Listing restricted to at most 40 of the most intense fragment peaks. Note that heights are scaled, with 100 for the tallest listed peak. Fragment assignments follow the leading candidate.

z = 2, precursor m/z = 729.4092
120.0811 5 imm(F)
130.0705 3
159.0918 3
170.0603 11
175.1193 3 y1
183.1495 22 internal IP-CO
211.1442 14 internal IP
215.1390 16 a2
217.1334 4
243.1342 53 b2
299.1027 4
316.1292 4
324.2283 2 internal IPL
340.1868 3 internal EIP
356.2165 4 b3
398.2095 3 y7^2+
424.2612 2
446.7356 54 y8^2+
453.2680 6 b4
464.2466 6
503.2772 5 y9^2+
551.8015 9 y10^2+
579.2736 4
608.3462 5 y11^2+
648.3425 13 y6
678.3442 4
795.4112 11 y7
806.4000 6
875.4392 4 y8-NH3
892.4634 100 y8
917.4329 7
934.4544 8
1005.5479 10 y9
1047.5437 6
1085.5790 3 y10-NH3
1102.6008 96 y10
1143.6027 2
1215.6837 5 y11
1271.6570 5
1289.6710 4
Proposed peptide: IEIPLPFGGK[Carbamidomethyl]SSR (confidence 0.70)

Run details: The sample comes from Homo sapiens. Recorded for this sample: material: amniotic fluid. The proteins underwent trypsin digestion. The instrument in this experiment was Orbitrap Exploris 480.